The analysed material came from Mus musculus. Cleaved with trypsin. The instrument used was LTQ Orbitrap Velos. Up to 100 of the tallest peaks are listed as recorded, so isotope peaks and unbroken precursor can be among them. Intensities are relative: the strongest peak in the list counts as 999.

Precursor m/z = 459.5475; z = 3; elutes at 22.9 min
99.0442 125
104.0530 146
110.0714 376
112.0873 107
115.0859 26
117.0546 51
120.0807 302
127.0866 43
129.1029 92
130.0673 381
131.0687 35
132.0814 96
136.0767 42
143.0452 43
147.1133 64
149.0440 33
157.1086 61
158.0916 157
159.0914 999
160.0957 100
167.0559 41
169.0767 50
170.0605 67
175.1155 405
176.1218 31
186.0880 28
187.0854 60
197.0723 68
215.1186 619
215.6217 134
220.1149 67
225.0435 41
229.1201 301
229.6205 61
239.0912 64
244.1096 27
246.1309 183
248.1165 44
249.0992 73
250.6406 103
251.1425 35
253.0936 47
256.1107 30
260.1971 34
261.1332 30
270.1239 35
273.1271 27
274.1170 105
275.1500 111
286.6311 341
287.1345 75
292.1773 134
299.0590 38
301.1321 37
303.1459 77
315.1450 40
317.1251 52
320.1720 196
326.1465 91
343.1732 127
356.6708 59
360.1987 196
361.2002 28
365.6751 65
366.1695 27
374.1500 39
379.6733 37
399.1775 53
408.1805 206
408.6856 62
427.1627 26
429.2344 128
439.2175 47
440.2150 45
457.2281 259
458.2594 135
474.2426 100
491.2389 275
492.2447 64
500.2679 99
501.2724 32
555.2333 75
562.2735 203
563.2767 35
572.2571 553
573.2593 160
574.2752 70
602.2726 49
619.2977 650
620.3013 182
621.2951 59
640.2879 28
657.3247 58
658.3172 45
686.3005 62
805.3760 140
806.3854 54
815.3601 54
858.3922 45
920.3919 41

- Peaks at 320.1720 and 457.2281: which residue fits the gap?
  The distance between the peaks is 137.0561, which fits the residue mass of histidine (H), 137.0589.

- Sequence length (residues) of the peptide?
  A total of 11 residues.

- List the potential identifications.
  RYHDWGAMNAR (99%)

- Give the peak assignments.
    104.0530 imm(M)
  110.0714 imm(H)
  112.0873 imm(R-NH3)
  136.0767 imm(Y)
  157.1086 y(1)-H2O
  158.0916 y(1)-NH3
  159.0914 imm(W)
  160.0957 imm(W) isotope
  175.1155 y(1)
  186.0880 int NA
  220.1149 b(3)-H2O++
  229.1201 b(3)++
  229.6205 b(3)++ isotope
  244.1096 int WG
  253.0936 int HD
  273.1271 y(5)-NH3++
  286.6311 b(4)++
  287.1345 b(4)++ isotope
  292.1773 a(2)
  303.1459 b(2)-NH3
  315.1450 int WGA
  317.1251 int AMN
  320.1720 b(2)
  343.1732 y(3)-NH3
  360.1987 y(3)
  361.2002 y(3) isotope
  374.1500 int GAMN
  379.6733 b(5)++
  399.1775 b(6)-H2O++
  408.1805 b(6)++
  408.6856 b(6)++ isotope
  429.2344 a(3)
  439.2175 b(3)-H2O
  457.2281 b(3)
  491.2389 y(4)
  492.2447 y(4) isotope
  555.2333 b(4)-NH3
  562.2735 y(5)
  563.2767 y(5) isotope
  572.2571 b(4)
  573.2593 b(4) isotope
  602.2726 y(6)-NH3
  619.2977 y(6)
  620.3013 y(6) isotope
  805.3760 y(7)
  806.3854 y(7) isotope
  815.3601 b(6)
  920.3919 y(8)

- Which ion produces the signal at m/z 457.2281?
  m/z 457.2281 is due to b(3), that is, the first 3 residues (RYH), charge 1+.

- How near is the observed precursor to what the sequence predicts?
  Using the theoretical m/z of 459.5474, one obtains an error of +0.2 ppm.

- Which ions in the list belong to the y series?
  y1, y3, y4, y5, y6, y7 and y8.

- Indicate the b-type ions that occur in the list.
  b2, b3, b4, b5 and b6.